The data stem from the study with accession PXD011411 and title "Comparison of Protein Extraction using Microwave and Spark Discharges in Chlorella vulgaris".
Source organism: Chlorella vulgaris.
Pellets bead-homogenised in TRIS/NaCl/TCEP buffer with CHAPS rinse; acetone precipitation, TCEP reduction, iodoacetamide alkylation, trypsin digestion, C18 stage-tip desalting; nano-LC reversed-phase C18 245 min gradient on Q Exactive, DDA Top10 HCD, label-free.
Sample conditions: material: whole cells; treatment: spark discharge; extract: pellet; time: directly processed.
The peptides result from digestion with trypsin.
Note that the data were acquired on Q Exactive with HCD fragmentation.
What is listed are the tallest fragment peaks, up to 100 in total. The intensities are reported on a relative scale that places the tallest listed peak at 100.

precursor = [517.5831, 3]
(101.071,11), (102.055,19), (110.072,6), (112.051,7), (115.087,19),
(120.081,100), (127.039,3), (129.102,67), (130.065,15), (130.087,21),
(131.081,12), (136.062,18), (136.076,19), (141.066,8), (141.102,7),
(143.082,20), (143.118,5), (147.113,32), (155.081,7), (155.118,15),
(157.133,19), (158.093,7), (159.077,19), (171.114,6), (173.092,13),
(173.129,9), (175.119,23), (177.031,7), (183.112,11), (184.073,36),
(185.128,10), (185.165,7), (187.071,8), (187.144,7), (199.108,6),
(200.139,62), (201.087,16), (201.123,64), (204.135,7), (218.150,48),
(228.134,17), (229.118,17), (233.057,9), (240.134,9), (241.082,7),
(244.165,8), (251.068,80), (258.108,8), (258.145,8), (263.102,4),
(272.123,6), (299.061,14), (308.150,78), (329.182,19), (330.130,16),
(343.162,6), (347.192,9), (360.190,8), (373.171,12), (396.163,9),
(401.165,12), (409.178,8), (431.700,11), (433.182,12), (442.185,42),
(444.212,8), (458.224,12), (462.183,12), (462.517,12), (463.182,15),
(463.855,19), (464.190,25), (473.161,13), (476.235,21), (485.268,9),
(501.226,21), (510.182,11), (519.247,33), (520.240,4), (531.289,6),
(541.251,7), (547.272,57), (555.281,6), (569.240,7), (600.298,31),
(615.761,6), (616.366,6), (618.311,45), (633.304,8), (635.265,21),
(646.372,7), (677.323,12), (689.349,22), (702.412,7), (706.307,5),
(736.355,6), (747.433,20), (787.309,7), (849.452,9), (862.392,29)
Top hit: (+57.02)-GLKEDFDAAAEEAK
P(correct): 70%
Could also be: none in contention
Measured neutral mass: 1549.727 Da
Peaks accounted for:
ion	m/z
E immonium	102.055
F immonium	120.081
y(1)-H2O	129.102
y(1)-NH3	130.087
y(1)	147.113
a(2)	200.139
y(2)-NH3	201.123
y(2)	218.150
b(2)	228.134
int. DAA	258.108
int. AAE	272.123
y(3)-H2O	329.182
int. AEE	330.130
int. AAAE	343.162
y(3)	347.192
int. KED	373.171
int. AAEE	401.165
b(7)(2+)	431.700
y(4)-H2O	458.224
y(4)	476.235
b(4)	485.268
int. KEDF	520.240
y(5)	547.272
b(5)	600.298
y(6)	618.311
y(7)	689.349
b(7)	862.392